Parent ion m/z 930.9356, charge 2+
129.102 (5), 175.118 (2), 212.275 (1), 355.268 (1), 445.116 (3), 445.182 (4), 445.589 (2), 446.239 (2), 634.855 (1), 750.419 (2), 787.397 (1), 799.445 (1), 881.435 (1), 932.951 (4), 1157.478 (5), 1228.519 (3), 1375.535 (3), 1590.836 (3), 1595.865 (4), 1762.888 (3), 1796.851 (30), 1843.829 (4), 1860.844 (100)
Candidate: KLLMM[Oxidation]AGIDDC[Carbamidomethyl]YTSAR (likely, 70%) or KLLM[Oxidation]MAGIDDC[Carbamidomethyl]YTSAR (long shot, 15%)
Same sequence; the site is what is uncertain.
Neutral mass: 1859.857 Da
Marked peaks, taking the likeliest candidate:
1860.844  precursor
1157.478  y10
1228.519  y11
175.118  y1
355.268  b3

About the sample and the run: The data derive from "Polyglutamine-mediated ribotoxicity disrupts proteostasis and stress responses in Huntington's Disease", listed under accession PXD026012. The study's record names Homo sapiens and Mus musculus. Recorded for this sample: method: HCD, Orbitrap MS/MS peak list (MaxQuant). Proteins were proteolysed with trypsin. Where isotope peaks gave a fragment's charge, it was converted to its singly charged m/z.